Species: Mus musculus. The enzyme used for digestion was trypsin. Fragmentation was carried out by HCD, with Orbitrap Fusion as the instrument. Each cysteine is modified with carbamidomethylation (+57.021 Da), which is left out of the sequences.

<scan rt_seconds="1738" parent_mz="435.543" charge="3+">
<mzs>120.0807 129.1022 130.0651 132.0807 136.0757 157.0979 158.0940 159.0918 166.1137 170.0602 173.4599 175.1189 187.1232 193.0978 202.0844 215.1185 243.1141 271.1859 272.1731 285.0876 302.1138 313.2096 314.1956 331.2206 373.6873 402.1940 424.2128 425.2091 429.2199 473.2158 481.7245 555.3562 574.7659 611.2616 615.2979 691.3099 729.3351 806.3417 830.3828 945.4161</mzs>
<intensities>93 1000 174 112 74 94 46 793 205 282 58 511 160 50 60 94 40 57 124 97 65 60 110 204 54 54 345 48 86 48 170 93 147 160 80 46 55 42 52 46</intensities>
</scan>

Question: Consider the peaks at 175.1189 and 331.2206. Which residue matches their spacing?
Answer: Here the gap is 156.1017, a match for arginine (R) with its residue mass of 156.1011.

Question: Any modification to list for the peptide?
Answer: No, nothing to report.

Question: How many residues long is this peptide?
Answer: It has 10 residues.

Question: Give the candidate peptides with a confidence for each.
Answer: GVWDTNWDRR
Estimated probability: 0.99
Competing matches: n/a

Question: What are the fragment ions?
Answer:
* 175.1189 = y1
* 331.2206 = y2
* 166.1137 = y2 2+
* 373.6873 = y5 2+
* 424.2128 = y6 2+
* 481.7245 = y7 2+
* 574.7659 = y8 2+
* 157.0979 = b2
* 158.0940 = y1-NH3
* 313.2096 = y2-H2O
* 314.1956 = y2-NH3
* 429.2199 = y3-NH3
* 615.2979 = y4-NH3
* 945.4161 = y7-NH3
* 473.2158 = y7-NH3 2+
* 129.1022 = a2
* 302.1138 = int. WD
* 159.0918 = imm(W)

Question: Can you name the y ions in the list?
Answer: y1, y2, y5, y6, y7 and y8.